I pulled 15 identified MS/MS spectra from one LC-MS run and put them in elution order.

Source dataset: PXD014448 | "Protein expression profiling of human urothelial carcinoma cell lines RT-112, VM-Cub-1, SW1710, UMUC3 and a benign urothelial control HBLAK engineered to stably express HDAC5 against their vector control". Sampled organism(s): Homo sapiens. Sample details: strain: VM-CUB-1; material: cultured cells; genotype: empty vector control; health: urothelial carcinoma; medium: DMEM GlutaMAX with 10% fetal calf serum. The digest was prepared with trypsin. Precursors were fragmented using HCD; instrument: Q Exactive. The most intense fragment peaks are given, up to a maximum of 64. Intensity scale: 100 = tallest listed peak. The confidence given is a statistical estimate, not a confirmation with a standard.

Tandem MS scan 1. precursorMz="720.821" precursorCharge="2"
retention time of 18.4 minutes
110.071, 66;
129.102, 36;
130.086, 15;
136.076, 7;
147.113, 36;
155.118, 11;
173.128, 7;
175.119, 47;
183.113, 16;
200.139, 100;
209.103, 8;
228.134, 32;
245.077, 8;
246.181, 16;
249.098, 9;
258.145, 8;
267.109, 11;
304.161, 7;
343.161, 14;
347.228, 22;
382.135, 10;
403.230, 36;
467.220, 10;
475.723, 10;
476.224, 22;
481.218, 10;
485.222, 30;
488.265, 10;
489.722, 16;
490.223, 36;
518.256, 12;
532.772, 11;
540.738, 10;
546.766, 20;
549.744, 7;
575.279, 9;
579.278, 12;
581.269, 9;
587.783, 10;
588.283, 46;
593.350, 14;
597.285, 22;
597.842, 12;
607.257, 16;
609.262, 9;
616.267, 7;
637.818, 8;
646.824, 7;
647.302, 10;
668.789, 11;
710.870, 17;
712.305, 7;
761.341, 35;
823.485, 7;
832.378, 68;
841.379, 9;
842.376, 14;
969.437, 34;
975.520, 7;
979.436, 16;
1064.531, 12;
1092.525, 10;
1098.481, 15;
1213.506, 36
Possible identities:
1) NIDEHANEDVER | 99%
Labelled peaks:
mz,ion
200.139,a2
832.378,y7
110.071,immonium H
175.119,y1
403.230,y3
1213.506,y10
761.341,y6
969.437,y8
228.134,b2
485.222,y8^2+
607.257,y10^2+
1098.481,y9
343.161,b3
518.256,y4
267.109,internal EH
540.738,y9-18^2+
647.302,y5
382.135,internal DEH
581.269,a5
249.098,internal EH-18
609.262,b5
245.077,internal DE
209.103,internal HA
712.305,parent-17^2+
304.161,y2
549.744,y9^2+

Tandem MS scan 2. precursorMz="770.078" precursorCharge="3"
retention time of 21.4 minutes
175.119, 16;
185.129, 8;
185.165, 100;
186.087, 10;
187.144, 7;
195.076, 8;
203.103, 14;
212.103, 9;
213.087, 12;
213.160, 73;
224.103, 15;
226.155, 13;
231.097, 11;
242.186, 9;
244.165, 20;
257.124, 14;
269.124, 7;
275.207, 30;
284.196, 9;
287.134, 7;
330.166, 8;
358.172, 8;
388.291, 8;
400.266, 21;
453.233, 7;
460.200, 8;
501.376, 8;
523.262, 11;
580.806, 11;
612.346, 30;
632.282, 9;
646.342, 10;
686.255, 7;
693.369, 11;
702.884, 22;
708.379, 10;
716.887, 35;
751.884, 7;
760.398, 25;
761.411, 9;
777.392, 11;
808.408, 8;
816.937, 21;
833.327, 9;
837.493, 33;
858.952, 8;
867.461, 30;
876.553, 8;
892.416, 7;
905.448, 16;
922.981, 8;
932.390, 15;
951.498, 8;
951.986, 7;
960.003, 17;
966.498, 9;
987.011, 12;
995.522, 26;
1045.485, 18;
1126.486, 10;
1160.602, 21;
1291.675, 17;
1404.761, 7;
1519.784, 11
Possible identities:
1) LRNM[+15.9949]TDFRLAGLDITDATLR | 90%
Labelled peaks:
mz,ion
867.461,b15^2+
760.398,b13^2+
702.884,b12^2+
816.937,b14^2+
1291.675,b11
175.119,y1
1519.784,b13
646.342,b11^2+
858.952,b15-17^2+
951.498,b17-18^2+
751.884,b13-17^2+
951.986,b17-17^2+
1404.761,b12

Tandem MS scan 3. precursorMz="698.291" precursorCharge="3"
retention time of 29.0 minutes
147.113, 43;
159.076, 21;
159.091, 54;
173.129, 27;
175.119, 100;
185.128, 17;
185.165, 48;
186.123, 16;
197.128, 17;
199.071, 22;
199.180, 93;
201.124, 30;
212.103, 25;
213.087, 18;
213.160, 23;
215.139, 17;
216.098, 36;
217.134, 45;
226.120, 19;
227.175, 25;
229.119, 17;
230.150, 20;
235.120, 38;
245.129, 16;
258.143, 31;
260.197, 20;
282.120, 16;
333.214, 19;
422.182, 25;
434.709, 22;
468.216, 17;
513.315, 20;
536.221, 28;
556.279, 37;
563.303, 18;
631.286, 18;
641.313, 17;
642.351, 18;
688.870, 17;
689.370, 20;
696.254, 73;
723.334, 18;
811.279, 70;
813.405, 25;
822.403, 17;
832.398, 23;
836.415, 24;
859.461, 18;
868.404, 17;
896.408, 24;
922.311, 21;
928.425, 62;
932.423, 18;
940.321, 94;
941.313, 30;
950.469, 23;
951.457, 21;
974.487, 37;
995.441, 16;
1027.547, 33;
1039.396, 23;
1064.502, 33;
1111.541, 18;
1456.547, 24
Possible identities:
1) GTPFPHGSSWVEDC[+57.0215]NSC[+57.0215]R | 99%
Labelled peaks:
mz,ion
175.119,y1
940.321,y7
696.254,y5
811.279,y6
159.091,immonium W
536.221,y4
422.182,y3
1456.547,y12
1039.396,y8
434.709,b9^2+
159.076,b2
922.311,y7-18
868.404,b9
282.120,internal HGS

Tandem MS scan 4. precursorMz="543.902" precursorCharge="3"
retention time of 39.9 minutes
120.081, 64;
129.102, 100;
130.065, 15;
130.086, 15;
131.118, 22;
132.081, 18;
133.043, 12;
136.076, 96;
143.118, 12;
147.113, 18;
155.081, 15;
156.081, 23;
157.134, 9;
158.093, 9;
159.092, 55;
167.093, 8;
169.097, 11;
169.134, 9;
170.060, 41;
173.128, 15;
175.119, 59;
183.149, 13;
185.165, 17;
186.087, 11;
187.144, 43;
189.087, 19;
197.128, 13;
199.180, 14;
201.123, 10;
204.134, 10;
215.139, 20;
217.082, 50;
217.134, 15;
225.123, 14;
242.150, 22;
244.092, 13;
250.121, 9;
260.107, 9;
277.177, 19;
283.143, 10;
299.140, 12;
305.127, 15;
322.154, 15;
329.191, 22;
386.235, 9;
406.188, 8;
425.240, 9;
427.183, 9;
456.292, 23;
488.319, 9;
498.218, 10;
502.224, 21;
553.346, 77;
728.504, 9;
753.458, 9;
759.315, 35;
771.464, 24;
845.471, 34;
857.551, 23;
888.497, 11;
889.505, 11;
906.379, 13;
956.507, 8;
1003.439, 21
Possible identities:
1) WYYNPFSEHC[+57.0215]AR | 90%
Labelled peaks:
mz,ion
136.076,immonium Y
120.081,immonium F
175.119,y1
159.092,immonium W
759.315,y6
1003.439,y8
502.224,y8^2+
322.154,a2
906.379,y7
133.043,immonium C(cam)
158.093,y1-17
406.188,y3

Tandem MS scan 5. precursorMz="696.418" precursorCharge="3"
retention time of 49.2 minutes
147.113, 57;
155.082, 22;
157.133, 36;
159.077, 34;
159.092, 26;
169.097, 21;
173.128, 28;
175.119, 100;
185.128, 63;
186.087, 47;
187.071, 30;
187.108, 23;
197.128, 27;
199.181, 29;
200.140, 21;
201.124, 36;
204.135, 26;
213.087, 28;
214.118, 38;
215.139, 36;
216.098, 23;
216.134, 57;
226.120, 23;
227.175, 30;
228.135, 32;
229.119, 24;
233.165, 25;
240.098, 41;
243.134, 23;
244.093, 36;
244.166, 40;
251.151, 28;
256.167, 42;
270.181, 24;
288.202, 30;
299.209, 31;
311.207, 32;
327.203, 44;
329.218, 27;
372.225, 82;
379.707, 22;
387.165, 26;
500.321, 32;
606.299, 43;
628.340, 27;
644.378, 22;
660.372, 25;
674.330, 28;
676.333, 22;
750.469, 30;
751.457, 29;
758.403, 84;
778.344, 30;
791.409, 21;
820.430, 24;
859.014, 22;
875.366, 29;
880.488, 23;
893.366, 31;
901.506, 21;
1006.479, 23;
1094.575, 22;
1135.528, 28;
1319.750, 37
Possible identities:
1) SKLAAAILGGVDQIHIKPGAK | 90%
Labelled peaks:
mz,ion
372.225,y4
147.113,y1
216.134,b2
327.203,internal LAAA
256.167,internal LAA
214.118,internal AAA
1319.750,y13
201.124,y2-17
500.321,y5
311.207,b3-18
228.135,internal LGG
750.469,y7
751.457,b8-17
329.218,b3
660.372,y13^2+
226.120,internal PGA
200.140,y2-18

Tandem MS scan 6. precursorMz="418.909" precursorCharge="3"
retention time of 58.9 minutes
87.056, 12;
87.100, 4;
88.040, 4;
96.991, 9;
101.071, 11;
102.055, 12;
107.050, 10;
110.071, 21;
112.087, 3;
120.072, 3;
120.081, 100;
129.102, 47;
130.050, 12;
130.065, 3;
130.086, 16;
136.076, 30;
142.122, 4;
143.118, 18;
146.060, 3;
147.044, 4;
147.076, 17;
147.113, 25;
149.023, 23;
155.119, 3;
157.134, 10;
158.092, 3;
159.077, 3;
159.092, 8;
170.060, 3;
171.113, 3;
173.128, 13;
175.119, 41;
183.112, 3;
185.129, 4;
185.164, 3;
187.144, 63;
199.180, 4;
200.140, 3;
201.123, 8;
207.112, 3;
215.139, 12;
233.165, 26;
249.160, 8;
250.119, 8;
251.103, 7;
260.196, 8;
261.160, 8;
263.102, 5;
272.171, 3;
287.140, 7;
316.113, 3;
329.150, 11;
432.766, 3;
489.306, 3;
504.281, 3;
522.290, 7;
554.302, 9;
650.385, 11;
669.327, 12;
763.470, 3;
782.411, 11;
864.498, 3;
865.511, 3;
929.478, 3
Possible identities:
1) NYITIKDFLK | 99%
Labelled peaks:
mz,ion
120.081,immonium F
129.102,y1-18
136.076,immonium Y
147.113,y1
130.086,y1-17
87.056,a1
650.385,y5
260.196,y2
250.119,a2
522.290,y4
88.040,immonium D
489.306,y8^2+
504.281,y4-18
432.766,y7^2+
763.470,y6

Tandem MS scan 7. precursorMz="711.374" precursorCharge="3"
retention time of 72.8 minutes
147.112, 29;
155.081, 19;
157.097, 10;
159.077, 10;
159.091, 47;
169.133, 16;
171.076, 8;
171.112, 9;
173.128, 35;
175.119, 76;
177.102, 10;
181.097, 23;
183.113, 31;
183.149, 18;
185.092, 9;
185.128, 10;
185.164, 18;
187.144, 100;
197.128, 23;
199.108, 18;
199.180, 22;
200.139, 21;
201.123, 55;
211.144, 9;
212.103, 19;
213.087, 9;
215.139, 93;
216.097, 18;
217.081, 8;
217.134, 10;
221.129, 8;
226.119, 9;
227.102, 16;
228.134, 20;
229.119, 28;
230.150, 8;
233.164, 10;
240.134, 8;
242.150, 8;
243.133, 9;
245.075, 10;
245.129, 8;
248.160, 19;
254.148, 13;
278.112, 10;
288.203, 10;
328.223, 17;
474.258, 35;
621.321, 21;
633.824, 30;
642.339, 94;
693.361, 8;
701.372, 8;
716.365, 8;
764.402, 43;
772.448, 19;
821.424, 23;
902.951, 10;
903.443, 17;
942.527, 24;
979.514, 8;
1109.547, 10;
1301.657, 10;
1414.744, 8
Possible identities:
1) TLLYNPFPPTNESDVIRR | 90%
Labelled peaks:
mz,ion
187.144,a2
642.339,y11^2+
215.139,b2
175.119,y1
764.402,y13^2+
633.824,y11-17^2+
197.128,b2-18
821.424,y14^2+
328.223,b3
902.951,y15^2+
979.514,b17^2+

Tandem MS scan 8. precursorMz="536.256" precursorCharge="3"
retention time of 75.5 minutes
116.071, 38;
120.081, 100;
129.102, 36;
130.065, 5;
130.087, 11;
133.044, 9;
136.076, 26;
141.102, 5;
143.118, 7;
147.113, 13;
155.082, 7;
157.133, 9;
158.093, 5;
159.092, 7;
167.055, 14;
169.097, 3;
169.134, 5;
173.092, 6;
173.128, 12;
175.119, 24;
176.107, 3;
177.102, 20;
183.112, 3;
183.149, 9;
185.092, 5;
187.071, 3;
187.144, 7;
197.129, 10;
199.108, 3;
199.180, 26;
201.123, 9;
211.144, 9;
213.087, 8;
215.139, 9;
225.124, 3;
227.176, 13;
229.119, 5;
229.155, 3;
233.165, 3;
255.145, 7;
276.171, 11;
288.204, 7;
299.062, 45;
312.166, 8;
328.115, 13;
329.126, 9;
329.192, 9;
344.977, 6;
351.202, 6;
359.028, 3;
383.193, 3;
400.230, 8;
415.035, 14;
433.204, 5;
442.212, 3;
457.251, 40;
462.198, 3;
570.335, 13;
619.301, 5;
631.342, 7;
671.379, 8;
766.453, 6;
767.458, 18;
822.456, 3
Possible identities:
1) AGFADPDDFTLGAGPR | 90%
Labelled peaks:
mz,ion
120.081,immonium F
457.251,y5
175.119,y1
570.335,y6
328.115,internal DPD
329.192,y3
671.379,y7
312.166,y3-17
400.230,y4
255.145,y2-17
158.093,y1-17
462.198,b5

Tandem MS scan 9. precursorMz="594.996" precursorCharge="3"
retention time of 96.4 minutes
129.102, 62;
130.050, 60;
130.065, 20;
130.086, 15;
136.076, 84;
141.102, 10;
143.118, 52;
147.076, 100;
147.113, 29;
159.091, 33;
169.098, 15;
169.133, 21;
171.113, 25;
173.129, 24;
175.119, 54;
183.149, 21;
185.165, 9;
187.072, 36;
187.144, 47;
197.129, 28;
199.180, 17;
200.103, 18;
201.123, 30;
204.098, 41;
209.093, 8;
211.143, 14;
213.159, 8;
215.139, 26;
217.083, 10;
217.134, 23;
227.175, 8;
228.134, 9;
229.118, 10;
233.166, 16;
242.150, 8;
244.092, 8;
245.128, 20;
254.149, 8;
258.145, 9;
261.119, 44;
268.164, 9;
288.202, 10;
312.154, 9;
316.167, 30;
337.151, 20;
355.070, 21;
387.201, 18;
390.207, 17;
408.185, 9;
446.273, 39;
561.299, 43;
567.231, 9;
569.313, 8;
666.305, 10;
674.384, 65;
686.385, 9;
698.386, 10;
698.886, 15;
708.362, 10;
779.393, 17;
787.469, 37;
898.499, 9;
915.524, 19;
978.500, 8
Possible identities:
1) QPGAASLTAAQLLDTLGR | 90%
Labelled peaks:
mz,ion
674.384,y6
175.119,y1
561.299,y5
446.273,y4
787.469,y7
337.151,b4-17
915.524,y8
200.103,internal GAA
708.362,b8-18
898.499,y8-17
408.185,b5-17
209.093,b2-17
978.500,b11-18

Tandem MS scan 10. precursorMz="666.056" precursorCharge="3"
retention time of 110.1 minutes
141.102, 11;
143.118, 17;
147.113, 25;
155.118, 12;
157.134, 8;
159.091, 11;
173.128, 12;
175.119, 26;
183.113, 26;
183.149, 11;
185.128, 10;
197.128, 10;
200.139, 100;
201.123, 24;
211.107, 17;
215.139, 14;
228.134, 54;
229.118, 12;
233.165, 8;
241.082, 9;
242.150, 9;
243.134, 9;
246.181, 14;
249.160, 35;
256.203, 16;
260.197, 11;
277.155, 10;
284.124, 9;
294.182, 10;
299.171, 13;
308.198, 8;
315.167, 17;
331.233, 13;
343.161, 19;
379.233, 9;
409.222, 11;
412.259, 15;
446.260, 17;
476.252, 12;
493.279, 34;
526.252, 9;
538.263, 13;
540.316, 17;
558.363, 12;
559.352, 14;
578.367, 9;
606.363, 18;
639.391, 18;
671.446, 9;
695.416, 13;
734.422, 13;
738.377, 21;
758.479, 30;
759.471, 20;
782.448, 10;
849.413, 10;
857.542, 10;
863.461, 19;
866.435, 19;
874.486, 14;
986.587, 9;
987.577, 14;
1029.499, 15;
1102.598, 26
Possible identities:
1) LYPPLANIQEVSINIAIK | 99%
Labelled peaks:
mz,ion
249.160,a2
758.479,y7
147.113,y1
331.233,y3
558.363,y5
260.197,y2
277.155,b2
857.542,y8
986.587,y9
671.446,y6

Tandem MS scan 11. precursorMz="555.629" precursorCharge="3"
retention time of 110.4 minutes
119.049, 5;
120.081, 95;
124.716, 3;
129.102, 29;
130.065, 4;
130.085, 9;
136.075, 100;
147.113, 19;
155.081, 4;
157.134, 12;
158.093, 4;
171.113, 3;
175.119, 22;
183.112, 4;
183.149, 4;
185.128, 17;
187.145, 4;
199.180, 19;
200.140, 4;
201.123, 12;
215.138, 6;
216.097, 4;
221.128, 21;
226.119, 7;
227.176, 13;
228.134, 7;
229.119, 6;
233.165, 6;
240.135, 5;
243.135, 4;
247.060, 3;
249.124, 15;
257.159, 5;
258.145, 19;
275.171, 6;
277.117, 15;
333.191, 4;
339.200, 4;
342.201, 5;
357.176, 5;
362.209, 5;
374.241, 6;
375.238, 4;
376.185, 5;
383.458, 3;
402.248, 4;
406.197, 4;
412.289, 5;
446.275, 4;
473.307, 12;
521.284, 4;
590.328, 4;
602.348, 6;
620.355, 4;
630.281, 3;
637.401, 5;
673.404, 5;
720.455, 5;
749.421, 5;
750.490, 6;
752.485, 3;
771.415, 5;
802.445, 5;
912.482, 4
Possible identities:
1) TFIIDYYFEVVQK | 90%
Labelled peaks:
mz,ion
136.075,immonium Y
120.081,immonium F
129.102,y1-18
221.128,a2
199.180,internal II-28
258.145,y2-17
147.113,y1
277.117,internal FE
249.124,b2
227.176,internal II
201.123,internal ID-28
473.307,y4
130.085,y1-17
228.134,internal VQ
374.241,y3
229.119,internal ID
602.348,y5
275.171,y2
749.421,y6
342.201,internal IID
376.185,internal FEV
362.209,b3
257.159,y2-18
200.140,internal VQ-28
590.328,b5
912.482,y7
Looks chimeric with: KGLLPQILENLLSAR (3+), giving y1 175.119, y3 333.191, b4 412.289, y4 446.275, b6 637.401, y6 673.404, b7 750.490, y7 802.445

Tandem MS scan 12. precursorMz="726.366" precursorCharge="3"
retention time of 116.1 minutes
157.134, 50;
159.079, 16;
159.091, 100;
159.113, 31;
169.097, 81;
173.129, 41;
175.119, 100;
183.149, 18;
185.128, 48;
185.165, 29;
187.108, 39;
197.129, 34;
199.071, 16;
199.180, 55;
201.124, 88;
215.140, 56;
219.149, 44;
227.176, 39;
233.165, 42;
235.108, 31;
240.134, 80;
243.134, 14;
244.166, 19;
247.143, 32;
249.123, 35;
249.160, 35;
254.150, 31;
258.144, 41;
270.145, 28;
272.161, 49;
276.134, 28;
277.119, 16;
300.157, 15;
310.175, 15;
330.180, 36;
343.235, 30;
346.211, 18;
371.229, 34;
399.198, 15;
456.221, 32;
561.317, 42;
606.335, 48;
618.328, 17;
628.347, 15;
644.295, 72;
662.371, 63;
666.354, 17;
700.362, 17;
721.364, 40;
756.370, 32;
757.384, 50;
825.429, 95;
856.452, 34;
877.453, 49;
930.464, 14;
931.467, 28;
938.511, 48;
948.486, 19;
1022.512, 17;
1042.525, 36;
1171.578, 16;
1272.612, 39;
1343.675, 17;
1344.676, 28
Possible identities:
1) FVVVC[+57.0215]GDGEYIIYTAMALR | 90%
Labelled peaks:
mz,ion
175.119,y1
825.429,y7
662.371,y6
938.511,y8
219.149,a2
561.317,y5
247.143,b2
346.211,b3

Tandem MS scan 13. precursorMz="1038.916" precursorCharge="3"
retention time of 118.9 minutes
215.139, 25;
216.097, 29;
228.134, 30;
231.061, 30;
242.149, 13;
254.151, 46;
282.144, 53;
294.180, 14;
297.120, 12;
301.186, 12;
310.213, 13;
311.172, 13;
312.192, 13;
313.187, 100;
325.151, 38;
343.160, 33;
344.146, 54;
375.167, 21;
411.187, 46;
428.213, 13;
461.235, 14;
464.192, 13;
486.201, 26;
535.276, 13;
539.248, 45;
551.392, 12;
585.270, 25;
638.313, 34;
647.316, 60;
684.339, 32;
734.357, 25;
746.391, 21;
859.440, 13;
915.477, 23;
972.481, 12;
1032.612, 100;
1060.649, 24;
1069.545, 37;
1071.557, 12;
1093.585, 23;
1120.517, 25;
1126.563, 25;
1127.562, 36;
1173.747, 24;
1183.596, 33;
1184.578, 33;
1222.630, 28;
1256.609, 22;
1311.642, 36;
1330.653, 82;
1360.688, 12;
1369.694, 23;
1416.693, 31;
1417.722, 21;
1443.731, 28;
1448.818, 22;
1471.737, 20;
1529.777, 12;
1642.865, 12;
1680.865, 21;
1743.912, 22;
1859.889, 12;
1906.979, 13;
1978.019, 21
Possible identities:
1) KPIIVAVNGPAIGLGASILPLC[+57.0215]DVVWANEK | 90%
Labelled peaks:
mz,ion
1330.653,y11
647.316,y5
1443.731,y12
1120.517,y9
1173.747,b12
1060.649,b11
746.391,y6
461.235,y4
551.392,b5

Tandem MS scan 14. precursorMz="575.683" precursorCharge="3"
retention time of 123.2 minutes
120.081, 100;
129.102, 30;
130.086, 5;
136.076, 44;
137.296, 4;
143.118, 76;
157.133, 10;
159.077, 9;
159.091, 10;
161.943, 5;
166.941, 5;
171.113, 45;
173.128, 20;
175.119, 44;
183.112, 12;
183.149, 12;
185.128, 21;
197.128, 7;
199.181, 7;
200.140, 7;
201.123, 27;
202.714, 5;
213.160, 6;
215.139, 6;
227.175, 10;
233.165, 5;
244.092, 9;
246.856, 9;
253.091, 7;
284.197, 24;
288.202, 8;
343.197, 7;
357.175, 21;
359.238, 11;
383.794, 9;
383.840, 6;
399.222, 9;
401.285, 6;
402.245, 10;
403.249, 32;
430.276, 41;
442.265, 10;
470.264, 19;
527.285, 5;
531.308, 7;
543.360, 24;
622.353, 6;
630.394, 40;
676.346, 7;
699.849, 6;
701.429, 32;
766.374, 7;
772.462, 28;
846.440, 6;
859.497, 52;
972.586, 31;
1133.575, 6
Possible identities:
1) AVLAGDLILSAASIALAR | 99%
Labelled peaks:
mz,ion
143.118,a2
859.497,y9
171.113,b2
175.119,y1
430.276,y4
630.394,y6
701.429,y7
972.586,y10
772.462,y8
201.123,internal LS
284.197,b3
543.360,y5
185.128,internal LA
357.175,internal LAGD
173.128,internal LS-28
183.112,internal LS-18
359.238,y3
157.133,internal LA-28
227.175,internal LI
244.092,internal AGD
399.222,internal GDLI
159.077,internal SA
199.181,internal LI-28
343.197,internal LSAA
622.353,b7-18
213.160,internal VL
527.285,b6

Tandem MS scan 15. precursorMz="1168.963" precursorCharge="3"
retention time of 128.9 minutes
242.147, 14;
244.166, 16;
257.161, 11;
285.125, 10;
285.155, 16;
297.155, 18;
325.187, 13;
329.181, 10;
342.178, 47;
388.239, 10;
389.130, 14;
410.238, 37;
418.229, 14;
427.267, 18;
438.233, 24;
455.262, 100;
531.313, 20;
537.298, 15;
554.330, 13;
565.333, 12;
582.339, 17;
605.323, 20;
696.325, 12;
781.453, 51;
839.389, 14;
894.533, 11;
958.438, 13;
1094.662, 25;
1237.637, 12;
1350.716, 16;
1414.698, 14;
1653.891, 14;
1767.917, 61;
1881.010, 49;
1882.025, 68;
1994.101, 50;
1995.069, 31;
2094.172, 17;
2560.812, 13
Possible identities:
1) AVGNIVTGDDIQTQVILNC[+57.0215]SALQSLLHLLSSPK | 90%
Labelled peaks:
mz,ion
455.262,b5
1882.025,y17 iso1
1767.917,y16
781.453,y7
1994.101,y18
1881.010,y17
342.178,b4
1094.662,y10
438.233,b5-17
531.313,y5
427.267,a5
244.166,y2
285.155,internal GNI
537.298,b6-17
389.130,internal TGDD
1653.891,y15
418.229,y4
554.330,b6
894.533,y8
329.181,internal TQV